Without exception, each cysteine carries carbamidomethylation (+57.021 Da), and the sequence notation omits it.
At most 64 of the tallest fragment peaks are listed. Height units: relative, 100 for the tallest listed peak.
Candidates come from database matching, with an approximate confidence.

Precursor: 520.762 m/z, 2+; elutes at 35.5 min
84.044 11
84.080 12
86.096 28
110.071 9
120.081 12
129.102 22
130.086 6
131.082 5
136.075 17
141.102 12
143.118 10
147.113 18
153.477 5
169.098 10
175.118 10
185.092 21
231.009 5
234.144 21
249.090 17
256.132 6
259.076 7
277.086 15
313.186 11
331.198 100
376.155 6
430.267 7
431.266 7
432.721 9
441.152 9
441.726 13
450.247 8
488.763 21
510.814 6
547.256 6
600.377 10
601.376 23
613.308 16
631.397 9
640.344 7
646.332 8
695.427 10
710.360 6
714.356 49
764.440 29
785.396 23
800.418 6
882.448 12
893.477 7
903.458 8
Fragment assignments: 175.118 y1 +R; 450.247 y3 +FQ; 613.308 y4 +Y; 714.356 y5 +T; 785.396 y6 +A; 882.448 y7 +P; 441.726 y7²⁺; 256.132 b3 +TGP; 432.721 y7-H2O²⁺; 131.082 a2; 84.044 immonium Q-NH3; 120.081 immonium F; 136.075 immonium Y
Peptide matches:
#1 TGPATYFQR 99%
Formula: C47H69N13O14 | Monoisotopic mass: 1039.5087 Da | Cleavages seen: 6 of 8 | Species: Toxoplasma gondii | Residues the ladder does not order: T1-G2, F7-Q8

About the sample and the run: Organism: Toxoplasma gondii ME49. Digestion of the proteins employed trypsin. Note that the instrument was Orbitrap Eclipse.